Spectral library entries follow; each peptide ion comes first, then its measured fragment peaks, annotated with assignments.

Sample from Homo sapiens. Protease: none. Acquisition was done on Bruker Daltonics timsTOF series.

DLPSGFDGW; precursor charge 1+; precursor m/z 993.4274
262.115 | 1 y2
357.139 | 2
359.131 | 1 y3-H2O
361.183 | 4
377.144 | 1 y3
389.174 | 6 int PSGF
407.151 | 2 int SGFD
430.201 | 2
440.185 | 1
452.205 | 2 b5-H2O
458.198 | 3
470.226 | 2 b5
486.191 | 2
504.204 | 30 int PSGFD
516.220 | 1
524.208 | 4 y4
536.282 | 1
539.200 | 1
543.205 | 1
561.224 | 4 int PSGFDG
563.220 | 3 y5-H2O
571.296 | 2
579.236 | 2
581.231 | 4 y5
587.247 | 1
589.292 | 4 a6
599.280 | 2 b6-H2O
617.288 | 8 b6
627.260 | 1
630.244 | 1
645.302 | 1
660.221 | 1
668.262 | 3 y6
676.247 | 3
719.310 | 3
732.315 | 3 b7
746.326 | 1
747.305 | 13 y7-H2O
749.311 | 1
761.347 | 2 a8
765.313 | 100 y7
789.340 | 2 b8
790.336 | 4
878.401 | 4 y8
958.391 | 1
975.421 | 5 parent-H2O
995.392 | 1
997.471 | 4
Chance of being right: 99%

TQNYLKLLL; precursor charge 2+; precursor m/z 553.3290
230.109 | 9 b2
344.207 | 10
391.195 | 43 int NYL
405.238 | 8
414.249 | 8
414.672 | 8
422.244 | 8 b7-H2O++
439.204 | 16
458.260 | 8
464.766 | 11
468.355 | 11 y4-H2O
486.364 | 31 y4
489.199 | 15 b4-H2O
496.296 | 8
499.463 | 11
500.317 | 8
501.263 | 8
502.249 | 14
507.213 | 12 b4
518.326 | 15 int YLKL
519.303 | 36
546.301 | 12
547.952 | 11
592.305 | 15
599.348 | 31
599.446 | 55 y5
604.388 | 11
614.361 | 18
615.340 | 34
618.373 | 8
620.504 | 8
630.308 | 9
631.412 | 22
632.374 | 99
675.485 | 9
698.371 | 12
700.417 | 14
709.526 | 19
712.591 | 8
717.444 | 20
725.393 | 17
727.396 | 10
731.376 | 11 b6-NH3
743.402 | 18
745.452 | 69
748.400 | 26 b6
749.394 | 10 b6 iso1
762.407 | 27
762.498 | 31 y6
768.748 | 9
771.820 | 11
781.847 | 9
843.466 | 28 b7-H2O
847.499 | 26
856.493 | 11
861.478 | 100 b7
875.516 | 14
876.550 | 63 y7
956.547 | 9 b8-H2O
975.547 | 12
1085.438 | 9
1104.680 | 44
1239.586 | 34
1519.834 | 28
Chance of being right: 99%

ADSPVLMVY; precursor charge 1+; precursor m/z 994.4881
310.209 | 9 int PVL
341.215 | 8
354.180 | 7
371.170 | 10
387.185 | 9
397.237 | 18 int SPVL
399.186 | 17 int DSPV
409.182 | 5
413.252 | 7
415.223 | 6
424.213 | 8
430.183 | 7
441.247 | 13 int PVLM
442.241 | 33
450.270 | 8
452.204 | 13 b5-H2O
459.187 | 7
470.219 | 57 b5
485.264 | 12
504.213 | 8
508.241 | 22
511.263 | 6
512.278 | 31
514.281 | 7
518.227 | 10
525.268 | 7 y4
528.282 | 19
536.225 | 10
538.303 | 10
540.318 | 12 int PVLMV
555.309 | 19 a6
557.267 | 15
563.234 | 8
565.293 | 21 b6-H2O
567.289 | 6
573.293 | 6
581.315 | 10
583.304 | 85 b6
601.260 | 20
609.318 | 14
611.349 | 7
617.294 | 10
621.315 | 14
627.351 | 21
637.345 | 11
643.307 | 23
668.335 | 17
669.327 | 6
682.366 | 9
686.353 | 20 a7
696.333 | 37 b7-H2O
708.366 | 7
714.344 | 100 b7
721.388 | 20 y6
726.391 | 8
742.384 | 6
750.354 | 7
766.391 | 6
786.415 | 6
795.405 | 10 b8-H2O
813.414 | 55 b8
976.475 | 6 parent-H2O
978.468 | 16
996.491 | 14
Chance of being right: 99%

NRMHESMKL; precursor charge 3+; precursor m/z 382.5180
256.128 | 9
258.156 | 7
270.125 | 11 b4++
271.653 | 9
278.154 | 10
297.537 | 10
331.175 | 13
334.643 | 8 b5++
351.493 | 11
369.157 | 8 b6-H2O++
374.188 | 10 a3
375.959 | 14
377.514 | 10
385.209 | 19
401.171 | 15
405.254 | 8
406.688 | 13
411.244 | 8
414.244 | 9
424.303 | 9
432.223 | 10
441.177 | 11
444.177 | 10
449.746 | 8
452.195 | 9
453.251 | 11
477.783 | 16
479.202 | 10
483.258 | 14
494.226 | 10
511.243 | 16 a4
522.220 | 12 b4-NH3
527.258 | 11
539.250 | 62 b4
550.329 | 9
555.319 | 14
565.207 | 8
571.281 | 9
607.316 | 8 y5
609.260 | 12
609.335 | 11
612.258 | 11
623.251 | 12
624.346 | 16
639.350 | 14
640.137 | 8
650.389 | 12
668.295 | 33 b5
685.313 | 10
704.241 | 8
709.312 | 20
720.275 | 9
722.388 | 8
727.332 | 16 y6-NH3
755.318 | 100 b6
798.352 | 27
818.469 | 8
828.355 | 10
840.365 | 23
858.354 | 26 y7-NH3
859.436 | 13
860.364 | 10
886.345 | 14 b7
1033.462 | 8
Chance of being right: 85%

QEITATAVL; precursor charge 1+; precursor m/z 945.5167
344.177 | 15 int EIT
369.198 | 15
371.186 | 37 b3
384.152 | 15
410.201 | 17
412.180 | 17
423.202 | 17
427.208 | 14
437.196 | 50
454.226 | 18 b4-H2O
455.204 | 25 b4-NH3
469.228 | 15
480.230 | 19
483.223 | 45
487.267 | 17
497.239 | 17
499.257 | 16
507.250 | 18
509.236 | 24
513.244 | 16
515.279 | 20 a5
522.258 | 16
525.259 | 28 b5-H2O
526.258 | 76
531.236 | 24
543.269 | 43 b5
551.276 | 27
557.325 | 14 y6-H2O
568.312 | 20
582.297 | 23
584.262 | 47
587.298 | 19
596.280 | 13
599.333 | 20
608.303 | 18
609.291 | 33
614.314 | 31
616.349 | 18
626.310 | 79 b6-H2O
627.298 | 41
644.315 | 18 b6
647.292 | 19
668.333 | 35
679.328 | 18
680.323 | 76
682.342 | 14
697.343 | 100 b7-H2O
698.330 | 34 b7-NH3
701.314 | 26
713.376 | 16
715.347 | 94 b7
726.384 | 16
734.376 | 14
778.328 | 13
779.393 | 26
786.421 | 14 a8
796.409 | 46 b8-H2O
814.429 | 40 b8
844.430 | 13
848.425 | 26
910.451 | 14
917.494 | 17
927.495 | 34 parent-H2O
947.516 | 20
Chance of being right: 99%